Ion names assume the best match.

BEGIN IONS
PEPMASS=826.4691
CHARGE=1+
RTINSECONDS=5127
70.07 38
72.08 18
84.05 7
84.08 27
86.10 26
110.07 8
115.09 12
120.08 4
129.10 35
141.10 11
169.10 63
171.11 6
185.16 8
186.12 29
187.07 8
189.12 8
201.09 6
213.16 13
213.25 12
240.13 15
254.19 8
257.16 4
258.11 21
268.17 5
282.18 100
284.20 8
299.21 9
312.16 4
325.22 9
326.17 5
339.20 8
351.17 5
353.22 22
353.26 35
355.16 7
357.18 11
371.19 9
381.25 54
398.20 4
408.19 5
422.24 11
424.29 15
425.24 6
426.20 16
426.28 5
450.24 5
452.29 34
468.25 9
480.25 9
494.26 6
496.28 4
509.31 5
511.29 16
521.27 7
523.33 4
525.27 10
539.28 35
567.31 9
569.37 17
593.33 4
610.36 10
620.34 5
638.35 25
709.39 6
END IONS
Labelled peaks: 189.12 [y2 +AV], 569.37 [y6], 187.07 [b2 +GE], 258.11 [b3 +A], 355.16 [b4 +P], 426.20 [b5 +A], 539.28 [b6 +L], 638.35 [b7 +V], 709.39 [b8 +A], 171.11 [y2-18], 408.19 [b5-18], 521.27 [b6-18], 620.34 [b7-18], 398.20 [a5], 511.29 [a6], 240.13 [APA internal], 282.18 [PAL internal], 284.20 [ALV internal], 353.22 [APAL internal], 381.25 [PALV internal], 452.29 [PALVA internal], 70.07 [immonium P], 72.08 [immonium V], 84.05 [immonium E-18], 86.10 [immonium L/I]
Leading candidate: GEAPALVAV - secure, 98%
Formula: C37H63N9O12
Share of listed intensity explained: 53%
Bond coverage: 7 of 8
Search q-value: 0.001
From protein: Ectopic P granules protein 5 homolog (EPG5, Q9HCE0)
Location: 225-233
Protein's organism: Homo sapiens
Precursor neutral mass: 825.462 Da

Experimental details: The sample comes from Homo sapiens. Conditions of this sample: strain: HAP1; material: cultured cells; extract: HLA class I immunopeptides (W6/32 immunoprecipitation). These peptides were analyzed without prior protease digestion. Fragmentation was carried out by HCD, with Q Exactive HF as the instrument.